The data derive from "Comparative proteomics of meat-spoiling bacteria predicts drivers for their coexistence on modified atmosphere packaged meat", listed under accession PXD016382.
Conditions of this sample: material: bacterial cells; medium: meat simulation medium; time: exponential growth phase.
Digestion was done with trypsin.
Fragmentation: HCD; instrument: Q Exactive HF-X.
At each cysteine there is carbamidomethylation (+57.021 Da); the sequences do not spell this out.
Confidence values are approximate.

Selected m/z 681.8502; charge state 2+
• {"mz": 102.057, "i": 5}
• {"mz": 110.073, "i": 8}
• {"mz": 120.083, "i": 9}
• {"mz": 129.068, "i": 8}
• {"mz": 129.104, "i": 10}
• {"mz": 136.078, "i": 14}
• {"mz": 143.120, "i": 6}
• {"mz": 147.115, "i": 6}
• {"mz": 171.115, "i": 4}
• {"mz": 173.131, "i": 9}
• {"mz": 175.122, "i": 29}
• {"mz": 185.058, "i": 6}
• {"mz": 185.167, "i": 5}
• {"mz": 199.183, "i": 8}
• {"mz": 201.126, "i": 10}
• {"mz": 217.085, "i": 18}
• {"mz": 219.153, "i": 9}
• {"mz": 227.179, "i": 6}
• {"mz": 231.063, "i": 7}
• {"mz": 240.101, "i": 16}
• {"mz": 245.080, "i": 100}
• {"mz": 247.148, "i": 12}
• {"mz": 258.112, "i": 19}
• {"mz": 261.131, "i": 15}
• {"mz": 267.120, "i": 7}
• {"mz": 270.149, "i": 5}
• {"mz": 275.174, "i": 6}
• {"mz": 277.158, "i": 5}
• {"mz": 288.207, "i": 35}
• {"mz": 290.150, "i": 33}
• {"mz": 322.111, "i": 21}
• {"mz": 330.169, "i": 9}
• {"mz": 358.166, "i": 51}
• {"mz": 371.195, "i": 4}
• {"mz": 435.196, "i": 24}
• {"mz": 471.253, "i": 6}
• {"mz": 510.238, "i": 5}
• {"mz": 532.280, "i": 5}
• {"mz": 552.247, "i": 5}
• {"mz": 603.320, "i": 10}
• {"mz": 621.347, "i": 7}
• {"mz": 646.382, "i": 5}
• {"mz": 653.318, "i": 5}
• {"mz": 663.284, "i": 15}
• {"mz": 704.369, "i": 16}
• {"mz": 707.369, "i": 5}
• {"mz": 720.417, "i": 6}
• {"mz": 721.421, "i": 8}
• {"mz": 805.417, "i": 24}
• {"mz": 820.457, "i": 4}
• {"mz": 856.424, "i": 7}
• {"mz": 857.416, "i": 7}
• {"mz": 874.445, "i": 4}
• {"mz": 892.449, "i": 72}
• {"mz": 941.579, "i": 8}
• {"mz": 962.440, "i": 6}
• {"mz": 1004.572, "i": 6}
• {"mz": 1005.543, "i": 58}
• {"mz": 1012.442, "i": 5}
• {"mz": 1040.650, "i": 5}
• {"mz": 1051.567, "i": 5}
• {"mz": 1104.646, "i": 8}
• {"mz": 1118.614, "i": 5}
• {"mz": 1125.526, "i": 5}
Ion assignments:
E immonium	102.057
internal-LS-CO	173.131
y1	175.122
internal-IL-CO	199.183
internal-LS	201.126
a2	217.085
internal-IL	227.179
b2	245.080
y2	288.207
a3	330.169
b3	358.166
b4	471.253
y4	532.280
y5	603.320
y6	704.369
y7	805.417
y8-H2O	874.445
y8	892.449
y9	1005.543
y10	1118.614
Ranked matches:
#1 DEILSTTAEDIR: 0.99
Modifications: none
Chemical formula: C56H95N15O24
Monoisotopic mass: 1361.6674 Da
Error: +13.5 ppm
Matched intensity: 55%
Neutral mass: 1361.686 Da
Residues whose order the peaks leave open: D1-E2, E9-D10